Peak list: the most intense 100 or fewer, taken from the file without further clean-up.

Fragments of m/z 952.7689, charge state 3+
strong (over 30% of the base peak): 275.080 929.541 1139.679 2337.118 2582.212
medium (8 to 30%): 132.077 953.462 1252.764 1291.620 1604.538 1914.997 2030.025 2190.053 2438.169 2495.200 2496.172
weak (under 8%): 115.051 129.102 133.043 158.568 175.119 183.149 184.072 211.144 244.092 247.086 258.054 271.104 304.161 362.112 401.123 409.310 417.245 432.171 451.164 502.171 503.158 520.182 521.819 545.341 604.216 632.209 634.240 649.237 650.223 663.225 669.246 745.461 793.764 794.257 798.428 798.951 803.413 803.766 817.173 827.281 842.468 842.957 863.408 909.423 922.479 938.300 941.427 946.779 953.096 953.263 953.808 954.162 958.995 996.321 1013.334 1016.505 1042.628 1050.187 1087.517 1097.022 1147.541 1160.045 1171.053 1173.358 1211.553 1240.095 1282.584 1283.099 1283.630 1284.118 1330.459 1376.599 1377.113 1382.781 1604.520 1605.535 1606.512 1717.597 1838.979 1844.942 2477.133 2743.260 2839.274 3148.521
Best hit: NC[+57.0215]SGTFC[+57.0215]DAC[+57.0215]STNELPLPSSIKLER - 0.99
Molecular formula: C117H190N34O43S3; Intensity explained: 77%; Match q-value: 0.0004; Neutral mass: 2855.285 Da
Ions assigned:
175.119	y1+
304.161	y2+
417.245	y3+
545.341	y4+
745.461	y6+
929.541	y8+
1042.628	y9+
521.819	y9++
1139.679	y10+
1252.764	y11+
798.951	y14++
842.468	y15++
922.479	y16++
1914.997	y17+
2030.025	y18+
2190.053	y19+
2337.118	y20+
2438.169	y21+
2495.200	y22+
2582.212	y23+
1291.620	y23++
275.080	b2+
362.112	b3+
520.182	b5+
827.281	b7+
1604.538	b14+
1283.099	y23-NH3++
258.054	b2-NH3+
401.123	b4-H2O+
502.171	b5-H2O+
503.158	b5-NH3+
649.237	b6-H2O+
650.223	b6-NH3+
996.321	b9-NH3+
247.086	a2+
183.149	internal LP-CO
211.144	internal LP
244.092	internal NE
432.171	internal STNE
133.043	immonium C(cam)
1605.535	b14+ isotope

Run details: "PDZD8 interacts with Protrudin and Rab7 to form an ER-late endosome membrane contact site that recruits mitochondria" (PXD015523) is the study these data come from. The biological source of the sample is Homo sapiens. Digestion: trypsin. Spectra were acquired on Q Exactive Plus. Processing: isotope clusters collapsed and converted to charge 1; other peaks left as measured.